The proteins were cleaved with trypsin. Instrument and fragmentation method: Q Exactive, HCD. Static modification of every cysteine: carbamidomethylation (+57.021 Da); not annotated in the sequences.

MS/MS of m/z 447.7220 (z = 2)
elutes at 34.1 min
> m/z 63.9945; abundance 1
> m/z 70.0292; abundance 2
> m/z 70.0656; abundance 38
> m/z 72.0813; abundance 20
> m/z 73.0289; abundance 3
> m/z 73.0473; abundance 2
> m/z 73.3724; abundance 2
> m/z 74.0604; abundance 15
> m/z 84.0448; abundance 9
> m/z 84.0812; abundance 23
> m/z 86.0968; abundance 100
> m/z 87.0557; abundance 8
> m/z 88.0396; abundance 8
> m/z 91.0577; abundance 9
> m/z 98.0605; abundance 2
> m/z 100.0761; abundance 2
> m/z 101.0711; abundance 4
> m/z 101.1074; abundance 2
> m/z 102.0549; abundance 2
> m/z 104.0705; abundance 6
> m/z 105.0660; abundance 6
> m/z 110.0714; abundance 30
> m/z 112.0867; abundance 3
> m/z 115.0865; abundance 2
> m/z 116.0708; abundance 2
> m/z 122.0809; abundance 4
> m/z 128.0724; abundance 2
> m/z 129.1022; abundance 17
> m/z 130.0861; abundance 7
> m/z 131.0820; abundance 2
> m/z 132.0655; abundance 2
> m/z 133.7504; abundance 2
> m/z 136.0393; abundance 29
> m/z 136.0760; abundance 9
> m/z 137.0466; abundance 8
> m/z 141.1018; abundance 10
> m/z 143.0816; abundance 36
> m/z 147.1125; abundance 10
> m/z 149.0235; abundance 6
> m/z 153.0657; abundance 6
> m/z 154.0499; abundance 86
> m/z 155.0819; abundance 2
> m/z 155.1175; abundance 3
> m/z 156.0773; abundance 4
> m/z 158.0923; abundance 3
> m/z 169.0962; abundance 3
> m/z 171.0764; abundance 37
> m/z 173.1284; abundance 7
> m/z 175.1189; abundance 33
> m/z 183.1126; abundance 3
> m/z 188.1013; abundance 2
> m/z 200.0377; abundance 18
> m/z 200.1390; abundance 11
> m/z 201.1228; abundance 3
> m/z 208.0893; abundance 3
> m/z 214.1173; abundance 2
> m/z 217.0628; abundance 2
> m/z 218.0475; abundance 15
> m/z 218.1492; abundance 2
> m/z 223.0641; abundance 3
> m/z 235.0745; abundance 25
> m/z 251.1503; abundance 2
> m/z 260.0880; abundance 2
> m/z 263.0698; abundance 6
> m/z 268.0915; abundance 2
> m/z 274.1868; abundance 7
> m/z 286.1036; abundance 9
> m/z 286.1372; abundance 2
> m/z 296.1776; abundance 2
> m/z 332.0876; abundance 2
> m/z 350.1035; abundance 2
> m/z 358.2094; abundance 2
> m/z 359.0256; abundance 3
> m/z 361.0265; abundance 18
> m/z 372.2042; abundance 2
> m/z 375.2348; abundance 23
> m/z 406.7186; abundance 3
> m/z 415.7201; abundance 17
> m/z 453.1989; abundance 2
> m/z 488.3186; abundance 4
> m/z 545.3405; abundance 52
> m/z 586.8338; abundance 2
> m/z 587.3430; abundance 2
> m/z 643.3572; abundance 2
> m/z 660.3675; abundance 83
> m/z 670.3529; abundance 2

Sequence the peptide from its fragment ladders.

With m/z 447.7220 and charge 2+, the precursor has a neutral mass of 893.429 Da.

y series from the C-terminal end, starting value H2O + H+ (19.018):
y1 175.1189: +156.1011 = R
y2 274.1868: +99.0679 = V
y3 375.2348: +101.0480 = T
y4 488.3186: +113.0838 = L/I
y5 545.3405: +57.0219 = G
y6 660.3675: +115.0270 = D
Step from the final y ion to the whole peptide (MH+): 234.07 = a gap consistent with M(+15.99) + S

b ions, from the N-terminus, starting at a proton (1.007):
b2 235.0745: +234.0672 = a gap consistent with M(+15.99) + S
b3 350.1035: +115.0290 = D

Reading, N- to C-terminus: <234.0672>DGLTVR (unresolved stretches are given as masses). Leu and Ile weigh the same, so both are written L.

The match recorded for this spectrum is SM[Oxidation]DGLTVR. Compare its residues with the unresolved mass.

The gap of 234.0672 is SM[Oxidation], calculated 234.067.
Total: 893.428 Da calculated, 893.429 Da from the precursor.

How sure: 99%
Fragment annotation: imm L/I (86.10) | y6 (660.37) | y5 (545.34) | b2-CH4SO (171.08) | y1 (175.12) | b2 (235.07) | y3 (375.23) | imm V (72.08) | p-CH4SO++ (415.72) | imm T (74.06) | b3-CH4SO (286.10) | imm D (88.04) | y2 (274.19) | y4 (488.32) | imm R-NH3 (112.09) | y1-NH3 (158.09) | b3 (350.10) | b3-H2O (332.09) | y3-NH3 (358.21) | b2-H2O (217.06) | internal-DGL (286.14)